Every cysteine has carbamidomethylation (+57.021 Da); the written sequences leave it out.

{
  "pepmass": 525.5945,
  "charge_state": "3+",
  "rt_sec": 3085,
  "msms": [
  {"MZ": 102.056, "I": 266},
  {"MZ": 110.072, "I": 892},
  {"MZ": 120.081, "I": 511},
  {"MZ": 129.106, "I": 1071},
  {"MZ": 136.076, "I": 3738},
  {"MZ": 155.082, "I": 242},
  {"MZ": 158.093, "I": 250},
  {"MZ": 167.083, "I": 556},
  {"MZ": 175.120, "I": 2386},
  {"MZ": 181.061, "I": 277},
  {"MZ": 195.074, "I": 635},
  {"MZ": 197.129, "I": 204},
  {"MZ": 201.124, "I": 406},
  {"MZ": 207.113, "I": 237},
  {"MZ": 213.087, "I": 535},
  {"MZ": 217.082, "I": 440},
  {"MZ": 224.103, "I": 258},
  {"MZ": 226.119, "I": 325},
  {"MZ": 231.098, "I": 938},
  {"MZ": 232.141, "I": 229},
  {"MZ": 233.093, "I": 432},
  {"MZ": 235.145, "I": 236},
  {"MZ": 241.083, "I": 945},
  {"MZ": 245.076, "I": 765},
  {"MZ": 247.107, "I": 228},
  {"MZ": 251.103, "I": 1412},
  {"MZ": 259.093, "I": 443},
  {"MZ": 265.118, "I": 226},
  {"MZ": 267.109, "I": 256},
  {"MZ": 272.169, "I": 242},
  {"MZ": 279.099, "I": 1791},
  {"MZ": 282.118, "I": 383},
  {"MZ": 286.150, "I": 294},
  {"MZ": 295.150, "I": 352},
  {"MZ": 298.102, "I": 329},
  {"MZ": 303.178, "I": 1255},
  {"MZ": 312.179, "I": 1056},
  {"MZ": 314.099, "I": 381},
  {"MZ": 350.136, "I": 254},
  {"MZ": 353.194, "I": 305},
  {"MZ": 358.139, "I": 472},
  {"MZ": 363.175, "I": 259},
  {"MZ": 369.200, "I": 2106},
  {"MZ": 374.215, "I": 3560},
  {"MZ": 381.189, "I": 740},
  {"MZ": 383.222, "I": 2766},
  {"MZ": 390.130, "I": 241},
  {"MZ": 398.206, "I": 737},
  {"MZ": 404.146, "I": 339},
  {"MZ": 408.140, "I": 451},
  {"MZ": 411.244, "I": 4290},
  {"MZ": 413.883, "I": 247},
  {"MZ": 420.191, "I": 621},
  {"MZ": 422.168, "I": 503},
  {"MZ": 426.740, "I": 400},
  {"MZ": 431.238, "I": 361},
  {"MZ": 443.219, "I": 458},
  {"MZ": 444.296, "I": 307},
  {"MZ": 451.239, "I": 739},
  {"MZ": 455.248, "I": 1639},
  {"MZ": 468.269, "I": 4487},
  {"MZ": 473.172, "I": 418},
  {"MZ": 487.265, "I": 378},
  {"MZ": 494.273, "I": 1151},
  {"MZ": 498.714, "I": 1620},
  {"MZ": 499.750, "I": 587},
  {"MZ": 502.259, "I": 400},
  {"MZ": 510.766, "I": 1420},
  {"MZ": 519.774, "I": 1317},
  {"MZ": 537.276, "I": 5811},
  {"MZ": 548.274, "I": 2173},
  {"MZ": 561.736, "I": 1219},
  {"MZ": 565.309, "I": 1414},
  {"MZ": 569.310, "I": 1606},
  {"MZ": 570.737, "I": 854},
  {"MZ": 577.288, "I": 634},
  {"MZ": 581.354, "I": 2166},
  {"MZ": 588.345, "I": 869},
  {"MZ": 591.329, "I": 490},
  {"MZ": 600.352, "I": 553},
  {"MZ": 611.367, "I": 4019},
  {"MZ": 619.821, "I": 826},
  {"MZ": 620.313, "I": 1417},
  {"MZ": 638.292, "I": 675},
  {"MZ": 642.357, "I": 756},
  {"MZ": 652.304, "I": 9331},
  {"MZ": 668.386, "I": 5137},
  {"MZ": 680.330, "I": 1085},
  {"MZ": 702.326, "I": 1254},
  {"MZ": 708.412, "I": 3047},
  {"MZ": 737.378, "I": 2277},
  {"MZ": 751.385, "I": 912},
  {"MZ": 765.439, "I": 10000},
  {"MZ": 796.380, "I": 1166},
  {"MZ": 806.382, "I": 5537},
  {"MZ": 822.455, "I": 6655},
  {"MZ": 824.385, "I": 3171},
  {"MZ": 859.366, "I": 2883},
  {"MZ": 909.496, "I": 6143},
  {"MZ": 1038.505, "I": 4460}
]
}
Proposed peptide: VSGHLADGSVDYAAGR
Chance of being right: 90%
PTMs: none; Elemental formula: C66H103N21O24; Calculated monoisotopic mass: 1573.7485 Da; Precursor error: +8.4 ppm; Share of listed intensity explained: 29%; Bond coverage: 11 of 15; Source protein: Putative replication protein A2 (BN1205_056340, B9PXD4); Location: 135-150; Taxon: Toxoplasma gondii
Peak annotations: 175.120 (y1) | 232.141 (y2) | 303.178 (y3) | 374.215 (y4) | 537.276 (y5) | 652.304 (y6) | 381.189 (b4) | 494.273 (b5) | 565.309 (b6) | 680.330 (b7) | 824.385 (b9) | 158.093 (y1-17) | 286.150 (y3-17) | 226.119 (b3-18) | 363.175 (b4-18) | 806.382 (b9-18) | 353.194 (a4) | 282.118 (internal SGH) | 350.136 (internal DYA) | 110.072 (imm(H)) | 136.076 (imm(Y))

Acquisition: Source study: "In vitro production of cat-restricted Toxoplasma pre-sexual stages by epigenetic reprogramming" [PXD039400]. The study covers Homo sapiens and Toxoplasma gondii RH. Recorded for this sample: strain: RH AP2XII-1 mAID / AP2XI-2 mAID; material: infected human foreskin fibroblast cells; genotype: AP2XII-1 and AP2XI-2 conditional double knockdown (auxin-inducible degron); treatment: indole-3-acetic acid (AP2 depletion); time: 48 h; medium: DMEM with 10% fetal bovine serum. Cleaved with trypsin. MS instrument: Q Exactive HF.